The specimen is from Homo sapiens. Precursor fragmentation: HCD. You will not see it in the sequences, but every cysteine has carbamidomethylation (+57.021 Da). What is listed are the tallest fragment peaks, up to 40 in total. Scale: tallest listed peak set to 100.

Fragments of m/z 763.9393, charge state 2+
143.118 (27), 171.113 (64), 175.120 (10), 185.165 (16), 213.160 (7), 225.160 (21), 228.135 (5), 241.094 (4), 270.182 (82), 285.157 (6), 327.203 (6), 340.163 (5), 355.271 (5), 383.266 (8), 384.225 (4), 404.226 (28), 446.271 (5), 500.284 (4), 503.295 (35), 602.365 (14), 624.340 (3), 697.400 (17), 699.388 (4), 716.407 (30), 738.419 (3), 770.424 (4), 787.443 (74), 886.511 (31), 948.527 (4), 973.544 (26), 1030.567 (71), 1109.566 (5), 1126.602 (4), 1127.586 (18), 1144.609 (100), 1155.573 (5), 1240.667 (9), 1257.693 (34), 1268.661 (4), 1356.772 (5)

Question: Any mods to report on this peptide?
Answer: The answer is no.

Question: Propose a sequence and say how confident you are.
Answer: AVVINGSVANVGGTLR (99%)

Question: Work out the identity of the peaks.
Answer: 143.12 -> a2, 171.11 -> b2, 175.12 -> y1, 185.17 -> VI-CO internal, 213.16 -> VI internal, 228.14 -> IN internal, 270.18 -> b3, 285.16 -> ING internal, 327.20 -> VIN internal, 355.27 -> a4, 383.27 -> b4, 384.23 -> VING internal, 446.27 -> y4, 503.30 -> y5, 602.37 -> y6, 624.34 -> b7-NH3, 716.41 -> y7, 770.42 -> y8-NH3, 787.44 -> y8, 886.51 -> y9, 973.54 -> y10, 1030.57 -> y11, 1126.60 -> y12-H2O, 1127.59 -> y12-NH3, 1144.61 -> y12, 1240.67 -> y13-NH3, 1257.69 -> y13, 1356.77 -> y14

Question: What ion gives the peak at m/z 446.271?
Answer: m/z 446.271: y4, the last 4 residues (GTLR), charge 1+.